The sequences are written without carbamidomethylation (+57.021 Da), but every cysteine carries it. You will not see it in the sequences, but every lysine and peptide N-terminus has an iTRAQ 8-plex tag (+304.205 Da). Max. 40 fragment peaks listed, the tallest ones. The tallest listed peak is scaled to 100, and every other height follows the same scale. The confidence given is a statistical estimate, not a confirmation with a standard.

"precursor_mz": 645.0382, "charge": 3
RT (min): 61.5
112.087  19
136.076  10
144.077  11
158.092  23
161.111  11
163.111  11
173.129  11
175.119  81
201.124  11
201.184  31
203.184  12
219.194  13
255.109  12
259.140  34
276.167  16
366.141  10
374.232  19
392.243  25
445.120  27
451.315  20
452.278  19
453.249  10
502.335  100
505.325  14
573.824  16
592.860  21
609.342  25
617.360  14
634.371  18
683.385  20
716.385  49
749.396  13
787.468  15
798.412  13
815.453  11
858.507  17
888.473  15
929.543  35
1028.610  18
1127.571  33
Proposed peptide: SLEDRVAAAVDLITR (high)
Chemical formula: C76[13C]7H145N24[15N]O27 | Precursor mass error: -1.0 ppm | Explained intensity: 65% | Source protein: Fatty acid synthase (Fasn, P12785) | Protein positions: 2386-2400
Peaks accounted for:
112.087  19 (immonium R-NH3)
136.076  10 (?)
144.077  11 (?)
158.092  23 (y1-NH3)
161.111  11 (?)
163.111  11 (?)
173.129  11 (?)
175.119  81 (y1)
201.124  11 (?)
201.184  31 (?)
203.184  12 (?)
219.194  13 (?)
255.109  12 (?)
259.140  34 (y2-NH3)
276.167  16 (y2)
366.141  10 (?)
374.232  19 (?)
392.243  25 (b1)
445.120  27 (?)
451.315  20 (?)
452.278  19 (?)
453.249  10 (b5²⁺)
502.335  100 (y4)
505.325  14 (b2)
573.824  16 (b8²⁺)
592.860  21 (y11²⁺)
609.342  25 (b9²⁺)
617.360  14 (y5)
634.371  18 (b3)
683.385  20 (?)
716.385  49 (b11²⁺)
749.396  13 (b4)
787.468  15 (y7)
798.412  13 (?)
815.453  11 (?)
858.507  17 (y8)
888.473  15 (b5-NH3)
929.543  35 (y9)
1028.610  18 (y10)
1127.571  33 (?)

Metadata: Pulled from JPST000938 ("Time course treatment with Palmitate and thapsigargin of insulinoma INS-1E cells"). Organism of origin: Rattus rattus. Sample conditions: material: INS-1E insulinoma cells; strain: INS-1E. Digestion: trypsin. Recorded with HCD fragmentation (instrument: LTQ Orbitrap Velos).